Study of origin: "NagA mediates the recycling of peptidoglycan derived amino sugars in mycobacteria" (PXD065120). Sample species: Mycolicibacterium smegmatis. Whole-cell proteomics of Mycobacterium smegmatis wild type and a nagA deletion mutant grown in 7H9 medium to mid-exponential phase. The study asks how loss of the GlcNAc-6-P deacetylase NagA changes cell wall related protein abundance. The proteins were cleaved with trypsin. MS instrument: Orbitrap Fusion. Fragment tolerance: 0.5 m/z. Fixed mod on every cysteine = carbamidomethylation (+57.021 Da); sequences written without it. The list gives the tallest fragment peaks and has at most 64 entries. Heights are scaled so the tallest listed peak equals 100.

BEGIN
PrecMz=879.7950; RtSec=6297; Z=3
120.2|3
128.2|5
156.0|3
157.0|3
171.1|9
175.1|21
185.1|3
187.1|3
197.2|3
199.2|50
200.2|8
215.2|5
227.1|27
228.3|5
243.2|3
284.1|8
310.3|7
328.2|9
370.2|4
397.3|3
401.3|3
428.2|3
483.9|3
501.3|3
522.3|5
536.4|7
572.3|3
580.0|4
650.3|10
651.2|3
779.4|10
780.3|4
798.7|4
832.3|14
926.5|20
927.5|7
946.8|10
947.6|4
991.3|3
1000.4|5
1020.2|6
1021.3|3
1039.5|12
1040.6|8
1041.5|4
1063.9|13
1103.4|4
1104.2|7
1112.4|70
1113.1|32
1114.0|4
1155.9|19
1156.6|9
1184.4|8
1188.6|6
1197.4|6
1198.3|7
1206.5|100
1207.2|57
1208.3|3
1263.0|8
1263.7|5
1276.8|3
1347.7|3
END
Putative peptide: IITSPSFGGDRVLAAILFEQTMDR
Estimated confidence: 99%
Modified residues: none
Molecular formula: C117H189N31O36S
Calculated mass: 2636.3632 Da
Error: -0.0 ppm
Intensity explained: 63%
Backbone bonds with an ion: 14 of 23
Order not fixed by the main ion series: G8-D10, R11-I16, T21-D23
Fragment assignments: 175.1 y1, 522.3 y4, 650.3 y5, 779.4 y6, 926.5 y7, 1039.5 y8, 832.3 y14^2+, 946.8 y17^2+, 1020.2 y18^2+, 1063.9 y19^2+, 1112.4 y20^2+, 1155.9 y21^2+, 1206.5 y22^2+, 1263.0 y23^2+, 227.1 b2, 328.2 b3, 310.3 b3-18, 397.3 b4-18, 199.2 a2, 120.2 imm F, 651.2 y5 isotope, 780.3 y6 isotope, 927.5 y7 isotope, 1040.6 y8 isotope